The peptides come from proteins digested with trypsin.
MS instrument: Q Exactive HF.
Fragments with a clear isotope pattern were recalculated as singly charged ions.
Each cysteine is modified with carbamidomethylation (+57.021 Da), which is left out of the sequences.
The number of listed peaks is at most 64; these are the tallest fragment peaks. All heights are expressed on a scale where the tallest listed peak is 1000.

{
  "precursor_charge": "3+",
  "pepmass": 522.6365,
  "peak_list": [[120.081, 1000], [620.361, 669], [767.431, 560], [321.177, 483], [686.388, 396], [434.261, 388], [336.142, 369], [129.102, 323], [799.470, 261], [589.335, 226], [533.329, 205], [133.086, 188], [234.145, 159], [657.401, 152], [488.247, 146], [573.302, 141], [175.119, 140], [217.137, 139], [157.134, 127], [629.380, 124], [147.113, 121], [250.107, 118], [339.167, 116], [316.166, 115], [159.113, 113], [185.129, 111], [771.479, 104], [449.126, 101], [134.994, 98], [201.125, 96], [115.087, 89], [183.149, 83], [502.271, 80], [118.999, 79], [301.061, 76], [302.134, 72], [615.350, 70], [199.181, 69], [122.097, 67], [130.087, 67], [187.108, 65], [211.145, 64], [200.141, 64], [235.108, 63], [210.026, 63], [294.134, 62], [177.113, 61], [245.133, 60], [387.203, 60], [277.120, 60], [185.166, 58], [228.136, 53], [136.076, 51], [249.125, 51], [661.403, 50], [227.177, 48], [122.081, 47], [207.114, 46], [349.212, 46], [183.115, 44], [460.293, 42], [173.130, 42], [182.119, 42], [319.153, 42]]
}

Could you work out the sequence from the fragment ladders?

In neutral form, the 3+ precursor at m/z 522.6365 has a mass of 1564.888 Da.

The y ladder begins at 19.018 (water plus a proton) and is read from the C-terminus:
y1 147.113: +128.095 = K
y2 234.145: +87.032 = S
y3 321.177: +87.032 = S
y4 434.261: +113.084 = L/I
y5 533.329: +99.068 = V
y6 620.361: +87.032 = S
y7 767.431: +147.070 = F
Gap from the last y ion to MH+: 798.46 = an open gap

b series, reading in from the N-terminus, initial value a proton (1.007):
b2 185.129: +184.122 = possibly A + L/I
b4 460.293: +275.164 = possibly F + K
b5 589.335: +129.042 = E
b6 686.388: +97.053 = P
b7 799.470: +113.082 = L/I

So far the sequence reads [gap 184.122][gap 275.164]EPLFSVLSSK, with masses in place of the unread parts. Leu and Ile weigh the same, so both are written L.

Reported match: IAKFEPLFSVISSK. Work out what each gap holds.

184.122: IA, 184.121 by calculation
275.164: KF, 275.163 by calculation
Peptide mass: 1564.886 Da (calculated).

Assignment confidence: 99%
Fragment assignments:
- imm. F, 120.081
- y1-H2O, 129.102
- y1-NH3, 130.087
- y1, 147.113
- a2, 157.134
- internal SV-CO, 159.113
- internal IS-CO, 173.130
- internal IS-H2O, 183.115
- internal PL-CO, 183.149
- b2, 185.129
- internal SV, 187.108
- internal AK, 200.141
- internal IS, 201.125
- internal FS-CO, 207.114
- internal PL, 211.145
- y2, 234.145
- internal FS, 235.108
- internal FE-CO, 249.125
- internal FE, 277.120
- y3, 321.177
- y4, 434.261
- b4, 460.293
- y5, 533.329
- b5, 589.335
- y6, 620.361
- internal PLFSVI, 657.401
- b6, 686.388
- y7, 767.431
- a7, 771.479
- b7, 799.470